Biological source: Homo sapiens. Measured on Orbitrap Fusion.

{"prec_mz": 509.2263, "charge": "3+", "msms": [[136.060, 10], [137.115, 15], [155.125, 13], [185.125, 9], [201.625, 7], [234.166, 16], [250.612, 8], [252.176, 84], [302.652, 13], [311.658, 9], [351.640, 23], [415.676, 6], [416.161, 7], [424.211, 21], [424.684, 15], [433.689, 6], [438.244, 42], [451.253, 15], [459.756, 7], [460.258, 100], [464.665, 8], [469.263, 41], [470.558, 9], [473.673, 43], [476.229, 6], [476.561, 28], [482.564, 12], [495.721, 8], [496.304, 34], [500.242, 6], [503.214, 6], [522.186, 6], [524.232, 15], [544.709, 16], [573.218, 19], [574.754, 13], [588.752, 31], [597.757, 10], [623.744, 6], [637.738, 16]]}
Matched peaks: 137.115: y1-H2O, 155.125: y1, 201.625: b3-H3PO4^2, 234.166: y2-H2O, 250.612: b3^2, 252.176: y2, 302.652: b5-H3PO4^2, 351.640: b5^2, 416.161: b6^2, 424.684: b7-H3PO4^2, 464.665: b7-H2O^2, 473.673: b7^2, 476.561: precursor-H3PO4^3, 495.721: b9-H3PO4^2, 503.214: precursor-H2O^3, 524.232: b10-H3PO4^2, 544.709: b9^2, 573.218: b10^2, 588.752: b11-H3PO4^2, 637.738: b11^2
Shortlist: {"R(+10.01)R(+10.01)S(+79.97)SDEDAAGEPK(+8.01)": "favoured, 75%", "R(+10.01)R(+10.01)SS(+79.97)DEDAAGEPK(+8.01)": "outside chance, 25%"}
These differ only in where the modification sits.
Organism: Homo sapiens | Observed mass: 1524.657 Da